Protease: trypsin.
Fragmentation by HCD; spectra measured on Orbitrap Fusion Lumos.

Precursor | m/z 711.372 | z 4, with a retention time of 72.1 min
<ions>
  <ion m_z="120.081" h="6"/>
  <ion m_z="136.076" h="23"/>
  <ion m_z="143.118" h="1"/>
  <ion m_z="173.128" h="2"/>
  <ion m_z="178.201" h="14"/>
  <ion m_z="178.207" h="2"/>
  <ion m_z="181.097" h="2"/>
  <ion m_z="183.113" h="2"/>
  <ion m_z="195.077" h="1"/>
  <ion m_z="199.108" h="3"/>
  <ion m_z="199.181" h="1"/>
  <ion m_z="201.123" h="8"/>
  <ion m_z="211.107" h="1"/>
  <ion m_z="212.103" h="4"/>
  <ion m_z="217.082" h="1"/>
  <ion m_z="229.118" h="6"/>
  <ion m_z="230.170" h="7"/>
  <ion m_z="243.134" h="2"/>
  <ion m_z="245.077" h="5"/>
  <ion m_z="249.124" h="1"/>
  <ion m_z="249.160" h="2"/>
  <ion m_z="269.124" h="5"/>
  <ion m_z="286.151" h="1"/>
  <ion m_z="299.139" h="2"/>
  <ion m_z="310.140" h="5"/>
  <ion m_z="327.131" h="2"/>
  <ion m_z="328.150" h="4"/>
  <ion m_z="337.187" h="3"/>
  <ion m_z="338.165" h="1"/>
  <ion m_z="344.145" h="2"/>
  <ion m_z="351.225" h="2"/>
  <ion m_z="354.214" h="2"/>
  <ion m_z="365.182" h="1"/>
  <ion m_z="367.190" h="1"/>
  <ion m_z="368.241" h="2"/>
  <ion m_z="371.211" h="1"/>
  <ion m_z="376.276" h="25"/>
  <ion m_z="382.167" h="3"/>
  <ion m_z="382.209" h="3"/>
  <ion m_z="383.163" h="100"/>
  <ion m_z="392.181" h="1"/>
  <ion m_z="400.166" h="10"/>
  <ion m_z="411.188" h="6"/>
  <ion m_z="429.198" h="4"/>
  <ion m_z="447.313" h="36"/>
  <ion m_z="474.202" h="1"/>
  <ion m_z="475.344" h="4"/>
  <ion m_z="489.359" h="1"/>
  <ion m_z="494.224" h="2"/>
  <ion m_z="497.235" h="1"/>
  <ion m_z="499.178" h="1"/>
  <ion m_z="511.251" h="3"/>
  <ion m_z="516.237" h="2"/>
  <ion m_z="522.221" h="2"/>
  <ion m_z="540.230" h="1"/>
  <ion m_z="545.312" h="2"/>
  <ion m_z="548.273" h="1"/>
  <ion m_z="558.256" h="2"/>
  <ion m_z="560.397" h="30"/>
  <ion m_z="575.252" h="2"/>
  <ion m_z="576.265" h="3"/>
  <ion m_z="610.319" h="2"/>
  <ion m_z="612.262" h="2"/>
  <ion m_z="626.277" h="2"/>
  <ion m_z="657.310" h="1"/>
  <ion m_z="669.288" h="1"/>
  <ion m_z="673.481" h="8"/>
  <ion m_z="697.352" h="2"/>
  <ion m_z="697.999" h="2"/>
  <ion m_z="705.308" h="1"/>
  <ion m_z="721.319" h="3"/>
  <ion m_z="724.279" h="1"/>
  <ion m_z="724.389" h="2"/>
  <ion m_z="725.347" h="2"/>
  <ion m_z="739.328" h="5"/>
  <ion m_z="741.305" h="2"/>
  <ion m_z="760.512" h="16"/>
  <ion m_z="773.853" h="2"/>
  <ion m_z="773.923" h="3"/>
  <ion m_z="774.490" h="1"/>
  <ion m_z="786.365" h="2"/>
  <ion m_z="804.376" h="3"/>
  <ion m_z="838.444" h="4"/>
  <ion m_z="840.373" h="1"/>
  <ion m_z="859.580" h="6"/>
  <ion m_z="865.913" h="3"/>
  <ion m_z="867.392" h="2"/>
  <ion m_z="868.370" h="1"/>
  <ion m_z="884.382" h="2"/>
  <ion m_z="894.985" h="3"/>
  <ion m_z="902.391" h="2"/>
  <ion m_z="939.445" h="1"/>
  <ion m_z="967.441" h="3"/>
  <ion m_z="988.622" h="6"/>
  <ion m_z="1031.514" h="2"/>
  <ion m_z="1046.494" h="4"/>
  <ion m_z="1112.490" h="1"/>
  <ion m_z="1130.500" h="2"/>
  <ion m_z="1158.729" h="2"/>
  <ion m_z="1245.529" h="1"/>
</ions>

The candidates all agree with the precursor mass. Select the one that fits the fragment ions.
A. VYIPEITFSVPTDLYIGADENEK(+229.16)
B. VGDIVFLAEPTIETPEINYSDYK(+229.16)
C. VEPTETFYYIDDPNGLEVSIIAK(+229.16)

VEPTETFYYIDDPNGLEVSIIAK(+229.16), listed as C. How many b and y ions does each candidate match? 1 for A, 1 for B and 13 for C.

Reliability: 0.99
Assigned peaks:
y2 447.31
y3 560.40
y1 376.28
Imm-Y 136.08
y5 760.51
a2 201.12
y4 673.48
intact tag 230.17
y7 988.62
b2 229.12
Imm-F 120.08
y6 859.58
PTETFY internal 739.33
PNG internal 269.12
EPT-18 internal 310.14
EPT internal 328.15
PTET internal 429.20
PNGL internal 382.21
PNGLE internal 511.25
b8 967.44
PTETF internal 576.27
b7 804.38
IDD internal 344.15
b9 1130.50
y9 1158.73
DPN internal 327.13
PNGLEV internal 610.32
b7-18 786.37
TFYY internal 575.25
a8 939.45
b2-18 211.11
FYY internal 474.20
b6 657.31
YID internal 392.18
b9-18 1112.49